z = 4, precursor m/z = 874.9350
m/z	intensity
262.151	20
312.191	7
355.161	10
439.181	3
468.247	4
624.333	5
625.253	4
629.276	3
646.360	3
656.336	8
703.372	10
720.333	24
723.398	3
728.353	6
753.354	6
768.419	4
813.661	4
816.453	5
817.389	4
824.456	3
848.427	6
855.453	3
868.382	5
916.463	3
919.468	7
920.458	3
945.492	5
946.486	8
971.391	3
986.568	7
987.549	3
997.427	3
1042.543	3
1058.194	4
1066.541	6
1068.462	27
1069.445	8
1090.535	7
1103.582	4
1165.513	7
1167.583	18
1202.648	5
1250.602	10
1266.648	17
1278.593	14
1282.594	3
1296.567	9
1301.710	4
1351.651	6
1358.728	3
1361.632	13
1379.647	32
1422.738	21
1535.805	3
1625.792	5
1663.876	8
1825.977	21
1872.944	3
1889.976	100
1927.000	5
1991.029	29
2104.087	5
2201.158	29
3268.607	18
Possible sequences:
1. DLPPN[Deamidated]EWKDEAPLTPEQLGVVTFAKPVM[Oxidation]DSR (prob. 0.80)
2. another sequence or form (prob. 0.20)
Explained peaks:
262.151	20	y2+
312.191	7	int(PLT)
355.161	10	int(PEQ)
439.181	3	int(PPN[Deamidated]E)
468.247	4	int(PEQL)
624.333	5	int(PEQLGV)
625.253	4	?
629.276	3	?
646.360	3	?
656.336	8	y6-CH4SO+
703.372	10	y13-NH3++
720.333	24	y6+
723.398	3	?
728.353	6	?
753.354	6	int(PPN[Deamidated]EWK)
768.419	4	y14++
813.661	4	?
816.453	5	?
817.389	4	?
824.456	3	?
848.427	6	y7+
855.453	3	?
868.382	5	?
916.463	3	?
919.468	7	y8+
920.458	3	?
945.492	5	y17++
946.486	8	?
971.391	3	?
986.568	7	?
987.549	3	?
997.427	3	?
1042.543	3	?
1058.194	4	?
1066.541	6	y9+
1068.462	27	?
1069.445	8	?
1090.535	7	?
1103.582	4	y10-CH4SO+
1165.513	7	?
1167.583	18	y10+
1202.648	5	y11-CH4SO+
1250.602	10	?
1266.648	17	y11+
1278.593	14	?
1282.594	3	?
1296.567	9	b11+
1301.710	4	y12-CH4SO+
1351.651	6	?
1358.728	3	?
1361.632	13	?
1379.647	32	?
1422.738	21	y13+
1535.805	3	y14+
1625.792	5	y29-H2O++
1663.876	8	y15+
1825.977	21	y17-CH4SO+
1872.944	3	y17-NH3+
1889.976	100	y17+
1927.000	5	?
1991.029	29	y18+
2104.087	5	y19+
2201.158	29	y20+
3268.607	18	y29+

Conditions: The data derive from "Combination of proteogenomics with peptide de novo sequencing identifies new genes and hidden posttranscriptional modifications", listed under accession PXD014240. Sample source (organism): Sordaria macrospora. Experimental condition: strain: R19027 (wild type); genotype: wild type; genome: PRJNA391581; material: mycelium; time: 7 days; medium: BMM liquid medium; method: trypsin digestion, pH 8. The protease used was trypsin.